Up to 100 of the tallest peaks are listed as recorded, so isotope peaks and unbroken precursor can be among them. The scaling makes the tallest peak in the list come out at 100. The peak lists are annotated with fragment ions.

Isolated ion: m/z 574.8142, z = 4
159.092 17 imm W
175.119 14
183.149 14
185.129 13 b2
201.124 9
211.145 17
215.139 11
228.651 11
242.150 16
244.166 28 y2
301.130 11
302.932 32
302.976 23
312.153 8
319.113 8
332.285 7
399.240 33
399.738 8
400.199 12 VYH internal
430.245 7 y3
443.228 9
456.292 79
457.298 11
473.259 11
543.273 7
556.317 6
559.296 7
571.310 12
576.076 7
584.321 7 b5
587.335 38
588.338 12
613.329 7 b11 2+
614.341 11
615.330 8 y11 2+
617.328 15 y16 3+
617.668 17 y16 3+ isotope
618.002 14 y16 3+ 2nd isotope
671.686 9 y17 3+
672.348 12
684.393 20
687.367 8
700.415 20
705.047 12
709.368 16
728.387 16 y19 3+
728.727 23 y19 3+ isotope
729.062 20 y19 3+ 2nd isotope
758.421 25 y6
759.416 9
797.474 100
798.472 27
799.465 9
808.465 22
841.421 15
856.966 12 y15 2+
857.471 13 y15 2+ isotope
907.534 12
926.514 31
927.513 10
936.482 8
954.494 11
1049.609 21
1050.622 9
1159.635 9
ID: IAVYHLQELASAELAKEWPK
Probability correct: 99%
Modified residues: none
Chemical formula: C107H166N26O30
Share of listed intensity explained: 25%
Source protein: Zinc finger protein 512 (ZNF512, Q96ME7)
Protein positions: 345-364
Protein's organism: Homo sapiens

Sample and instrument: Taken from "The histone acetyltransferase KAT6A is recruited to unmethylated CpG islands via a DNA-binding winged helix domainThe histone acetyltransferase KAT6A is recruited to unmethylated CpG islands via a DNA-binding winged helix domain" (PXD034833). Sample source (organism): Homo sapiens. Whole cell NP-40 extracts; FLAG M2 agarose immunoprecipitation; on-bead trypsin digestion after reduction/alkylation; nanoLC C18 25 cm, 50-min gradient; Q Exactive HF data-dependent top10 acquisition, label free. Experimental condition: strain: HEK293; material: cells; extract: FLAG immunoprecipitation. Digested with trypsin. Run on Q Exactive HF, fragmented with HCD.